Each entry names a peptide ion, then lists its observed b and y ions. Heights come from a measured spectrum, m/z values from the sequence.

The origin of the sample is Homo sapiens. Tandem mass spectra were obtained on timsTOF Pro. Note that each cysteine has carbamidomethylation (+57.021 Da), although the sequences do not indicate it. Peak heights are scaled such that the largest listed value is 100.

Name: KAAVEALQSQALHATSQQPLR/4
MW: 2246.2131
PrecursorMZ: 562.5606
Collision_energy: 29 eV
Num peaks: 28
271.176 16 b3
288.203 16 y2
370.245 14 b4
385.256 18 y3
406.237 20 b8 2+
499.287 19 b5
513.314 24 y4
519.278 33 y9 2+
570.325 100 b6
575.820 20 y10 2+
611.339 14 y11 2+
641.373 11 y5
675.368 18 y12 2+
683.409 16 b7
709.891 25 b14 2+
718.884 21 y13 2+
728.405 23 y6
760.415 11 b15 2+
782.913 37 y14 2+
803.931 12 b16 2+
811.467 14 b8
829.453 12 y7
839.455 13 y15 2+
867.960 11 b17 2+
900.490 22 y8
1037.549 19 y9
1097.595 3 b11
1150.633 16 y10

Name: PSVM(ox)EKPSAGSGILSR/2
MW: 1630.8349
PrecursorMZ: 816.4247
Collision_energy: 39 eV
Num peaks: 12
284.160 9 b3
375.235 41 y3
431.196 90 b4
560.238 60 b5
688.333 100 b6
689.394 41 y7
760.431 61 y8
785.386 38 b7
847.463 39 y9
872.418 39 b8
944.516 59 y10
1072.611 52 y11

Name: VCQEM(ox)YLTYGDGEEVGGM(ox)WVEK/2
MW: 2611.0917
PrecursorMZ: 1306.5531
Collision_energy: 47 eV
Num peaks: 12
375.224 66 y3
517.208 15 b4
561.303 45 y4
664.243 39 b5
708.339 60 y5
822.381 16 y7
827.306 60 b6
940.390 100 b7
1041.438 84 b8
1204.501 34 b9
1351.583 87 y12
1408.605 43 y13

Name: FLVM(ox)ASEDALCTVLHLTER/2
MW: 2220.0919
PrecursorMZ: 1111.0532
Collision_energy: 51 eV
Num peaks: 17
360.228 91 b3
405.209 28 y3
507.264 28 b4
518.293 59 y4
578.301 54 b5
655.352 31 y5
665.333 69 b6
768.436 51 y6
867.505 35 y7
909.402 100 b8
968.552 50 y8
980.439 35 b9
1093.523 36 b10
1128.583 38 y9
1241.667 57 y10
1312.704 54 y11
1427.731 84 y12

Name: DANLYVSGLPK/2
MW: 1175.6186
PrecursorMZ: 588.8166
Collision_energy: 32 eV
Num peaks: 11
244.166 40 y2
301.114 65 b3
414.198 26 b4
414.271 23 y4
501.303 17 y5
577.262 15 b5
600.372 46 y6
763.435 100 y7
876.519 30 y8
933.468 13 b9
990.562 27 y9

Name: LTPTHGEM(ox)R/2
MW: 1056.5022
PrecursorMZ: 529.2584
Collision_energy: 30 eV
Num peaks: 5
322.154 98 y2
508.218 80 y4
645.277 88 y5
746.325 49 y6
843.378 100 y7

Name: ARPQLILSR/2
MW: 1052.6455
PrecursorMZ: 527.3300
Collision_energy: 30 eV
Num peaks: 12
228.146 35 b2
262.151 29 y2
375.235 11 y3
453.257 22 b4
488.319 54 y4
566.341 45 b5
601.403 99 y5
679.425 77 b6
729.462 32 y6
792.509 13 b7
826.515 100 y7
879.541 14 b8

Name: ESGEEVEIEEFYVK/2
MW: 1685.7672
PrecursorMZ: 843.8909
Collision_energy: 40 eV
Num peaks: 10
532.189 46 b5
556.313 54 y4
631.257 100 b6
685.356 93 y5
760.300 38 b7
927.482 89 y7
1002.426 45 b9
1056.525 79 y8
1155.593 23 y9
1278.537 82 b11

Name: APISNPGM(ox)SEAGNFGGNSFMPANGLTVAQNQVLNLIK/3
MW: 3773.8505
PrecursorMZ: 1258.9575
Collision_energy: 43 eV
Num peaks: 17
260.197 46 y2
369.213 51 b4
483.256 30 b5
487.324 67 y4
600.408 25 y5
670.898 40 y12 2+
699.476 61 y6
784.366 48 b8
897.018 95 y17 2+
941.578 50 y8
962.538 85 y18 2+
1069.636 24 y9
1140.674 39 y10
1193.631 54 y23 2+
1239.742 10 y11
1242.542 23 b13
1267.165 100 y24 2+

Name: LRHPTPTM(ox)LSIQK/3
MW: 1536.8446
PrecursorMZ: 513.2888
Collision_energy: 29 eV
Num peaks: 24
270.192 100 b2
303.180 64 b5 2+
388.255 33 y3
407.251 71 b3
418.731 26 y7 2+
467.257 31 y8 2+
475.287 71 y4
475.747 65 b8 2+
504.304 36 b4
566.308 23 y10 2+
575.805 44 b10 2+
588.372 34 y5
605.352 49 b5
632.348 26 b11 2+
634.837 35 y11 2+
696.377 36 b12 2+
702.405 17 b6
735.407 7 y6
803.452 11 b7
836.455 38 y7
933.507 33 y8
950.488 25 b8
1034.555 19 y9
1150.604 13 b10

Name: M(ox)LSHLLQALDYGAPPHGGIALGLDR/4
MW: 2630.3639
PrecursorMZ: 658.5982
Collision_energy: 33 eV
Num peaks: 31
261.127 20 b2
299.655 14 b5 2+
356.197 50 b6 2+
420.226 72 b7 2+
455.744 32 b8 2+
460.251 30 y4
485.218 49 b4
504.783 45 y10 2+
553.309 45 y11 2+
569.800 8 b10 2+
573.336 36 y5
598.302 48 b5
601.836 100 y12 2+
637.354 45 y13 2+
644.373 32 y6
665.865 43 y14 2+
711.386 41 b6
747.397 34 y15 2+
757.457 59 y7
804.910 40 y16 2+
812.414 19 b15 2+
814.478 37 y8
839.444 36 b7
871.500 38 y9
910.482 28 b8
961.000 7 y19 2+
1008.559 8 y10
1023.566 17 b9
1105.611 7 y11
1138.593 16 b10
1202.664 27 y12

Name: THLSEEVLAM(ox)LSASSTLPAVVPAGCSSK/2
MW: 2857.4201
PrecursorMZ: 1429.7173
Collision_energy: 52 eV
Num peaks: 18
321.177 39 y3
352.198 32 b3
481.208 9 y4
538.229 51 y5
568.273 40 b5
697.315 40 b6
706.319 100 y7
796.384 41 b7
805.387 55 y8
904.456 68 y9
909.468 68 b8
980.505 56 b9
1072.546 38 y11
1127.540 9 b10
1185.630 9 y12
1240.624 56 b11
1398.693 13 b13
1485.725 63 b14